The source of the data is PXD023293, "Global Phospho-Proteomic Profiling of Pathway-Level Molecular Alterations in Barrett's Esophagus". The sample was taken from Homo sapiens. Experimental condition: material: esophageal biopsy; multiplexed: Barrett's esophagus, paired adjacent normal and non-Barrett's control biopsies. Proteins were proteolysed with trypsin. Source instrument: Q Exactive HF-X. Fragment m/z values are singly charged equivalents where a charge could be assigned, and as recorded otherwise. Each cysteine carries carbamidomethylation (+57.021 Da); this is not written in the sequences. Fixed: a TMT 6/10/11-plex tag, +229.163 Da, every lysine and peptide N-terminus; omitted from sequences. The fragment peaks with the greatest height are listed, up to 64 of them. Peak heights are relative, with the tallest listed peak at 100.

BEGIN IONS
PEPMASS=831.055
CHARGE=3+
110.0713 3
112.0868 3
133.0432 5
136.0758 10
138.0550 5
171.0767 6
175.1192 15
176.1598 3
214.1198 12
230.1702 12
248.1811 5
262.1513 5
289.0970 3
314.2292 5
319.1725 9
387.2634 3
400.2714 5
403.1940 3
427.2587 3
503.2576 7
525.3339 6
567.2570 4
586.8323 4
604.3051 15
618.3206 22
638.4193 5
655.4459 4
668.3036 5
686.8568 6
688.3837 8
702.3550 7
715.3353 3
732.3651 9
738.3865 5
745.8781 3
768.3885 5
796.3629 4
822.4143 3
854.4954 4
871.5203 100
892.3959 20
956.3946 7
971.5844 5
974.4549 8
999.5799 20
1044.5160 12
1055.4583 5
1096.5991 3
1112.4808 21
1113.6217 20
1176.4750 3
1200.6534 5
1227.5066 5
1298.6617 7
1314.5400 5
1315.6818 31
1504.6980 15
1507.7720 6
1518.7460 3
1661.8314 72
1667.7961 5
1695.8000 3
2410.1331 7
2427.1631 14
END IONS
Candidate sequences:
1) RGVITDQNSDGYCQTGTM[+15.9949]SR, probability 99%
Modifications: oxidation on M18; Monoisotopic mass: 2490.1430 Da; Share of listed intensity explained: 62%; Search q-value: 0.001; Order taken from the database: R1-I4, T5-D6, G16-M18
Fragment ions: [(112.0868, "imm. R-NH3"), (133.0432, "imm. C(cam)"), (136.0758, "imm. Y"), (175.1192, "y1+"), (230.1702, "intact tag"), (262.1513, "y2+"), (289.0970, "int CQ"), (427.2587, "b6-H2O++"), (503.2576, "y5-CH4SO+"), (525.3339, "b3-NH3+"), (567.2570, "y5+"), (604.3051, "y6-CH4SO+"), (638.4193, "b4-NH3+"), (655.4459, "b4+"), (668.3036, "y6+"), (686.8568, "b11++"), (732.3651, "y7-CH4SO+"), (768.3885, "b12++"), (796.3629, "y7+"), (854.4954, "b6-NH3+"), (871.5203, "b6+"), (892.3959, "y8-CH4SO+"), (956.3946, "y8+"), (971.5844, "a7+"), (999.5799, "b7+"), (1055.4583, "y9-CH4SO+"), (1096.5991, "b8-NH3+"), (1112.4808, "y10-CH4SO+"), (1113.6217, "b8+"), (1176.4750, "y10+"), (1200.6534, "b9+"), (1227.5066, "y11-CH4SO+"), (1298.6617, "b10-NH3+"), (1314.5400, "y12-CH4SO+"), (1315.6818, "b10+"), (1518.7460, "b12-NH3+"), (1667.7961, "a13+"), (1695.8000, "b13+")]